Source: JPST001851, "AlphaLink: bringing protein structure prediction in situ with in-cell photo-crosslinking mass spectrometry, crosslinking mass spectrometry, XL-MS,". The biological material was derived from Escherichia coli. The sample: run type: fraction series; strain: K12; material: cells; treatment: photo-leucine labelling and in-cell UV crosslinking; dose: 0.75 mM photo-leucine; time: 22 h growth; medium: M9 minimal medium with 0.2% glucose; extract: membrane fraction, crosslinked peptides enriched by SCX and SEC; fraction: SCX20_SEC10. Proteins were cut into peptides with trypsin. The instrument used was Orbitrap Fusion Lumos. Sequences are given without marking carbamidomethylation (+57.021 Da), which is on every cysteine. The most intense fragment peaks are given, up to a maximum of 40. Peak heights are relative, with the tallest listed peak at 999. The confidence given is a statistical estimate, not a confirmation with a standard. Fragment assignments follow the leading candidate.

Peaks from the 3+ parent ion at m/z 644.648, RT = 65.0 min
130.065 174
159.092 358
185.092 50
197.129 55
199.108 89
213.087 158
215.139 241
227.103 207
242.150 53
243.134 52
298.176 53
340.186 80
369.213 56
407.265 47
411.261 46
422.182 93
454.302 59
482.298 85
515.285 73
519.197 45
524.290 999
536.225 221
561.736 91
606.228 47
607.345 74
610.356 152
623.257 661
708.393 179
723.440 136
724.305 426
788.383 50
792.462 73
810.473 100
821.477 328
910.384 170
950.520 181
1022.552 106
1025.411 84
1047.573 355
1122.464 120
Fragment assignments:
mz,ion
422.182,y3 +SCR
536.225,y4 +N
623.257,y5 +S
724.305,y6 +T
910.384,y7 +W
1025.411,y8 +D
1122.464,y9 +P
561.736,y9++
369.213,b4
482.298,b5 +L
610.356,b6 +Q
723.440,b7 +L
810.473,b8 +S
1022.552,b10 +PD
519.197,y4-NH3
606.228,y5-NH3
792.462,b8-H2O
454.302,a5
185.092,int PS
213.087,int PD
242.150,int LQ
298.176,int PSL
411.261,int PSLL
159.092,immonium W
Peptide call: APSLLQLSPDWTSNSCR
How sure: very strong
Modified residues: only the fixed ones | Calculated mass: 1930.9207 Da | Matched intensity: 52% | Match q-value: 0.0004 | Protein match: Colicin I receptor (cirA, P17315) | Position in protein: 420-436 | Precursor neutral mass: 1930.922 Da